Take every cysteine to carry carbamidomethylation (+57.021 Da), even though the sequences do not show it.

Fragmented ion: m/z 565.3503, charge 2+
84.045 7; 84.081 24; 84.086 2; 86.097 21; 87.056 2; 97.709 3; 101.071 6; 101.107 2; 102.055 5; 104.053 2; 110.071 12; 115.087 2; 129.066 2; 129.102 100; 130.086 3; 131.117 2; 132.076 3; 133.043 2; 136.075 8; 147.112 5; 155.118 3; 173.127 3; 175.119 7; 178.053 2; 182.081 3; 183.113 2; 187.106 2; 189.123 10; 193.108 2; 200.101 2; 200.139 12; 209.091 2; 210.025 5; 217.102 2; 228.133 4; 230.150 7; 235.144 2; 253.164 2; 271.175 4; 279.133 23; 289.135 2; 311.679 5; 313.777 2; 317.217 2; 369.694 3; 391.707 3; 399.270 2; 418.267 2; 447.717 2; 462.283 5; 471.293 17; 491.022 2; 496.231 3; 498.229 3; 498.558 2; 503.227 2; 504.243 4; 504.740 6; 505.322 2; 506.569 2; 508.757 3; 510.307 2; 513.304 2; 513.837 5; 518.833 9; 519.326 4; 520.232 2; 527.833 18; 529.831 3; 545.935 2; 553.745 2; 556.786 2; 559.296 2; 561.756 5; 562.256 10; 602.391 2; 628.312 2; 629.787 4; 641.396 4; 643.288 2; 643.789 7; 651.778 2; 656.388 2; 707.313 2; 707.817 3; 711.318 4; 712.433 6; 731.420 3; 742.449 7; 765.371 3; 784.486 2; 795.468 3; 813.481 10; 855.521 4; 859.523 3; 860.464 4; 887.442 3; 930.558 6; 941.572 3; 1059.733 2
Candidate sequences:
  AKAKELATKLG - 99%
Formula: C50H92N14O15; Precursor error: -0.5 ppm; Share of listed intensity explained: 34%; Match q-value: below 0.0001; Measured neutral mass: 1128.686 Da; Stretches of unproven order: none
Explained peaks: 84.045 -> imm E-H2O, 84.081 -> imm K-NH3, 86.097 -> imm L/I, 101.107 -> imm K, 102.055 -> imm E, 183.113 -> b2-NH3, 189.123 -> y2, 200.139 -> b2, 253.164 -> b3-H2O, 271.175 -> b3, 317.217 -> y3, 399.270 -> b4, 418.267 -> y4, 462.283 -> b9-H2O^2+, 471.293 -> b9^2+, 510.307 -> b5-H2O, 518.833 -> b10-H2O^2+, 527.833 -> b10^2+, 529.831 -> y10^2+, 602.391 -> y6, 641.396 -> b6, 712.433 -> b7, 795.468 -> b8-H2O, 813.481 -> b8, 859.523 -> y8, 930.558 -> y9, 941.572 -> b9

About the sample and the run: The study covers Homo sapiens and Mus musculus. The proteins had been digested by trypsin. Spectrometer: Q Exactive.